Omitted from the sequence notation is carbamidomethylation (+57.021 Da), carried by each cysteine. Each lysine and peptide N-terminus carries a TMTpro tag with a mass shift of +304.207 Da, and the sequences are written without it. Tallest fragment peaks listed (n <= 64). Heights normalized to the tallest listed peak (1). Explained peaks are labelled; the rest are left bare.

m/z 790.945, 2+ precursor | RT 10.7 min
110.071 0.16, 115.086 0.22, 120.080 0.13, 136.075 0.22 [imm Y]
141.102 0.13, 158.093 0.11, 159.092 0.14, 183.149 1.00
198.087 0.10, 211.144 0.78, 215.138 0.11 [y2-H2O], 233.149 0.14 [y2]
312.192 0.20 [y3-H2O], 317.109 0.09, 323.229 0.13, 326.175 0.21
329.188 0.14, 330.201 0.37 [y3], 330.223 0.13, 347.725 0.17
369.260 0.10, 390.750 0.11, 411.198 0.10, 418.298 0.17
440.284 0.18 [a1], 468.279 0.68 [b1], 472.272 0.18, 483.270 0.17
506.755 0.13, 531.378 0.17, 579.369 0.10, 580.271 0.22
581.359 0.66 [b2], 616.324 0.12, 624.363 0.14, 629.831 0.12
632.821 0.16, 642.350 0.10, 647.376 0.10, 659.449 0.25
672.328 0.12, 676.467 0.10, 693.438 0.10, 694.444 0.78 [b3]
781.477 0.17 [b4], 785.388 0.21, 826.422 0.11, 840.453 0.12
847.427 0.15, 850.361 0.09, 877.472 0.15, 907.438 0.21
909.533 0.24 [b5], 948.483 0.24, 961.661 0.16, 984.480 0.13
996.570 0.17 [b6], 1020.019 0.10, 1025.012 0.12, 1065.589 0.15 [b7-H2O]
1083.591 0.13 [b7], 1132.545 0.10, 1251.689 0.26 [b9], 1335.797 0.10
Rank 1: YLLSQSSPAPLT
Confidence in the match: 99%
Molecular formula: C66[13C]7H118N14[15N]2O22 | Calculated mass: 1579.8782 Da | Explained intensity: 35% | Bond coverage: 9 of 11 | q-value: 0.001 | Species: Homo sapiens | Observed mass: 1579.875 Da | Stretches of unproven order: P8-A9, L11-T12

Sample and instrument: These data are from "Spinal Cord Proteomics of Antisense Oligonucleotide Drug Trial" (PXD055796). Organism of origin: Homo sapiens. The sample: run type: fraction series; material: spinal cord tissue; extract: high-pH reversed-phase peptide fraction; fraction: 05. The sample was digested using trypsin. How were the spectra acquired? On Orbitrap Astral, using HCD.